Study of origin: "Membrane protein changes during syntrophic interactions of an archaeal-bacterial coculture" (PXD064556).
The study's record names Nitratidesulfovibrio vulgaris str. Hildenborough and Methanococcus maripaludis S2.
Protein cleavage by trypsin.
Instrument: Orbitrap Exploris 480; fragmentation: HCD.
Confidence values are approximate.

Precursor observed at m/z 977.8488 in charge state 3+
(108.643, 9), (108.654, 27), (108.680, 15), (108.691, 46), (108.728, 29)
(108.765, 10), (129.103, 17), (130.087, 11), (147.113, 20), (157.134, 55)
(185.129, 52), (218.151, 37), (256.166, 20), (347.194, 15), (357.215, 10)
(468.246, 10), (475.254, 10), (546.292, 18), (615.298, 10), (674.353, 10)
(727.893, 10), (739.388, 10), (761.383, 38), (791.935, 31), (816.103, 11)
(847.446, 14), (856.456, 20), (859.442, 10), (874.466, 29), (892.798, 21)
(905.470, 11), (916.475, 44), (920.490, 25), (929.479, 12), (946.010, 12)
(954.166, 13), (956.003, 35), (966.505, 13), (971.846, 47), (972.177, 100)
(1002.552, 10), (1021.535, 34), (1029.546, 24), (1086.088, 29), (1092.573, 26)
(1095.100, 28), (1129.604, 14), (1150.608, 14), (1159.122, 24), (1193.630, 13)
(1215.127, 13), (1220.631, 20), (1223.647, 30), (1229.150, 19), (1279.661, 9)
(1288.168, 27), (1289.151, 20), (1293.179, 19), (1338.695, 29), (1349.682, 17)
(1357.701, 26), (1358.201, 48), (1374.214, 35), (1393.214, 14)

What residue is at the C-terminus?
That is lysine (K).

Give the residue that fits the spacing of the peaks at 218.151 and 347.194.
The difference is 129.043, which corresponds to glutamate (E), residue mass 129.043.

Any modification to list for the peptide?
No modification to report.

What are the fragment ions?
972.177  precursor-17^3+
157.134  a2
185.129  b2
1358.201  b24^2+ isotope
971.846  precursor-18^3+
916.475  y24^3+
761.383  y7
218.151  y2
956.003  b17^2+
1374.214  y24^2+
1021.535  y9
791.935  b14^2+
1223.647  y21^2+
1086.088  b19^2+
1338.695  y23^2+
874.466  y8
1095.100  y19^2+
1288.168  y22^2+
1357.701  b24^2+
1092.573  y10
920.490  b16^2+
1029.546  b18^2+
1159.122  y20^2+
892.798  y23^3+
147.113  y1
256.166  b3
1220.631  y11
856.456  b15^2+
1229.150  b22^2+
1293.179  b23^2+
546.292  y5
129.103  y1-18
1349.682  y12
347.194  y3
1150.608  y20-17^2+
847.446  b15-18^2+
1393.214  b25^2+
1129.604  b20^2+
954.166  y25^3+
1215.127  y21-17^2+
1193.630  b21^2+
946.010  y16^2+
130.087  y1-17
674.353  y6
739.388  y13^2+
727.893  b13^2+
468.246  b5-18
357.215  b4
1002.552  y17^2+
859.442  y15-17^2+
615.298  b6
475.254  y4
1279.661  y22-17^2+

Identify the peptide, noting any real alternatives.
ALATEEQGQLRKEKEQAFLSQAQEAK
Posterior probability: 0.99